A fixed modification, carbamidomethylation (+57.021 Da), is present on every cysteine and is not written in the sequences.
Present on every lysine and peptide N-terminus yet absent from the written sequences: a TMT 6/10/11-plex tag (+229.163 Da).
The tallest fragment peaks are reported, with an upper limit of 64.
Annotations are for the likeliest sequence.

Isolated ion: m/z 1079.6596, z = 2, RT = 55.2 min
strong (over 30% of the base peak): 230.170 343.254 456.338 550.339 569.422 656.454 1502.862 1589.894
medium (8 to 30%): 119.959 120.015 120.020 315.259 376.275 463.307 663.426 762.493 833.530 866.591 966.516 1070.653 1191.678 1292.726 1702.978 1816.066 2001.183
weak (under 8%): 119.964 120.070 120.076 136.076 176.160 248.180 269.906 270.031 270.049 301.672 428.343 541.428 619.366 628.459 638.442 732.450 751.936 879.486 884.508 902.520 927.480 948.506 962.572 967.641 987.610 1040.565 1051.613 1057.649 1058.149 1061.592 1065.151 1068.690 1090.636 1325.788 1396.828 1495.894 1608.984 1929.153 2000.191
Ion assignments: 230.17 -> tag ion, 315.26 -> a1, 343.25 -> b1, 376.28 -> y1, 428.34 -> a2, 456.34 -> b2, 463.31 -> y2, 541.43 -> a3, 550.34 -> y3, 569.42 -> b3, 628.46 -> a4, 638.44 -> b4-H2O, 656.45 -> b4, 663.43 -> y4, 751.94 -> y12 2+, 762.49 -> y5, 833.53 -> y6, 866.59 -> b6, 962.57 -> y7, 967.64 -> b7, 1068.69 -> b8, 1070.65 -> p-H2O 2+, 1090.64 -> y8, 1191.68 -> y9, 1292.73 -> y10, 1325.79 -> b10, 1396.83 -> b11, 1495.89 -> b12, 1502.86 -> y12, 1589.89 -> y13, 1608.98 -> b13, 1702.98 -> y14, 1816.07 -> y15
Match: ILLSPLTTQEAVLSSK, probability 99%
Modifications: only the fixed ones
Elemental formula: C92[13C]8H174N20[15N]2O29
Monoisotopic mass: 2157.3026 Da
Precursor error: +0.9 ppm
Bond coverage: 14 of 15
Protein's organism: Oceanidesulfovibrio marinus
Precursor neutral mass: 2157.305 Da
Residues whose order the peaks leave open: P5-L6

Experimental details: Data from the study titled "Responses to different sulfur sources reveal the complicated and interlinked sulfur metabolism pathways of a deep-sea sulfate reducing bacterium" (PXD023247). Biological source: Oceanidesulfovibrio marinus. The proteins were cleaved with trypsin. Instrument: Q Exactive Plus; fragmentation: HCD.